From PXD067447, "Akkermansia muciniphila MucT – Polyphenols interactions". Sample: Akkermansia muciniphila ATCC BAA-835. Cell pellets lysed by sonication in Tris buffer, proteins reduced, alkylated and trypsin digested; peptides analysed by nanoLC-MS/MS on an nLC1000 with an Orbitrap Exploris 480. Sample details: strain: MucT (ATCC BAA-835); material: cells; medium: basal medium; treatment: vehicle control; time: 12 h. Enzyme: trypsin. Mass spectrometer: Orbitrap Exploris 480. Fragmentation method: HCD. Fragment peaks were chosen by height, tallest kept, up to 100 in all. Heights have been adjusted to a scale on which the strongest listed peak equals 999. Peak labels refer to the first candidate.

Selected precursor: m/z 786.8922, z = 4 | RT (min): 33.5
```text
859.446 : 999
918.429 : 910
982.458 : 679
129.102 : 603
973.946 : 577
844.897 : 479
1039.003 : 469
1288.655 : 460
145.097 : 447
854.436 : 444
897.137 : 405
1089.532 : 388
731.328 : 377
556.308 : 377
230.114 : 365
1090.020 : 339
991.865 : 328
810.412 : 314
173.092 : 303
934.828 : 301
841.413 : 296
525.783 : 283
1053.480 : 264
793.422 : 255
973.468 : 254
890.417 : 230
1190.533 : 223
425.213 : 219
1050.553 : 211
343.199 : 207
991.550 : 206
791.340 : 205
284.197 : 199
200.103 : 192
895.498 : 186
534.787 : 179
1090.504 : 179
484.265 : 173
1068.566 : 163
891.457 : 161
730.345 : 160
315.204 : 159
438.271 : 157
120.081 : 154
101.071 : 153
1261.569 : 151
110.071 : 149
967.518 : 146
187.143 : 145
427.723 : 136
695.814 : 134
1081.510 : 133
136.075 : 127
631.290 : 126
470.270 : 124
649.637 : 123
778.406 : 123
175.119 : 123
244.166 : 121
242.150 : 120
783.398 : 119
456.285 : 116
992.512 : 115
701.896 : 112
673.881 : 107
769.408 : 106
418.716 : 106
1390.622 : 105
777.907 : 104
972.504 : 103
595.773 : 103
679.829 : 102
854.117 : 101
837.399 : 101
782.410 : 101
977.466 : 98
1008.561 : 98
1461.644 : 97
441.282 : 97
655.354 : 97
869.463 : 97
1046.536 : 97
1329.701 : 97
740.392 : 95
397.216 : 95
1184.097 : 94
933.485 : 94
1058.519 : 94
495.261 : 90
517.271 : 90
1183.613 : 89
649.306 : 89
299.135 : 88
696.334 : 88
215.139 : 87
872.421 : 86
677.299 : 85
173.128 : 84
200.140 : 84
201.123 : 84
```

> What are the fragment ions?
918.429	y(15) 2+
982.458	y(16) 2+
973.946	y(16)-NH3 2+
844.897	y(14) 2+
1039.003	y(17) 2+
854.436	b(8)
1089.532	y(18) 2+
731.328	y(12) 2+
556.308	b(5)
525.783	b(10)-H2O 2+
1053.480	y(8)
973.468	y(16)-H2O 2+
890.417	y(7)
1190.533	y(9)
425.213	y(3)
1050.553	b(10)-H2O
343.199	internal-TIQ
791.340	y(6)
200.103	b(2)
534.787	b(10) 2+
484.265	b(9) 2+
1068.566	b(10)
120.081	immonium F
101.071	immonium Q
1261.569	y(10)
110.071	immonium H
967.518	b(9)
187.143	internal-LT-CO
427.723	b(8) 2+
695.814	y(11) 2+
136.075	immonium Y
631.290	y(10) 2+
175.119	y(1)
242.150	internal-IQ
456.285	internal-LTIQ
418.716	b(8)-H2O 2+
1390.622	y(11)
595.773	y(9) 2+
837.399	b(8)-NH3
1461.644	y(12)
441.282	b(4)
655.354	b(12) 2+
869.463	b(16)-NH3 2+
1046.536	b(19) 2+
740.392	b(7)
933.485	b(17)-H2O 2+
299.135	internal-PSN
215.139	internal-LT
677.299	y(5)

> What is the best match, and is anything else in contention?
1. AQKLDPSNLTIQFNLAEAHYVNHDYSR | 99%

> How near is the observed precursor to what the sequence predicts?
The expected m/z is 786.8929, making the error -0.9 ppm.

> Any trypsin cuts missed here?
1 found, after K3.

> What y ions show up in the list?
y1, y3, y5, y6, y7, y8, y9, y10, y11, y12, y14, y15, y16, y17 and y18.

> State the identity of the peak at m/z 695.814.
Assignment for m/z 695.814: y(11) 2+, i.e. the last 11 residues (EAHYVNHDYSR), charge 2+.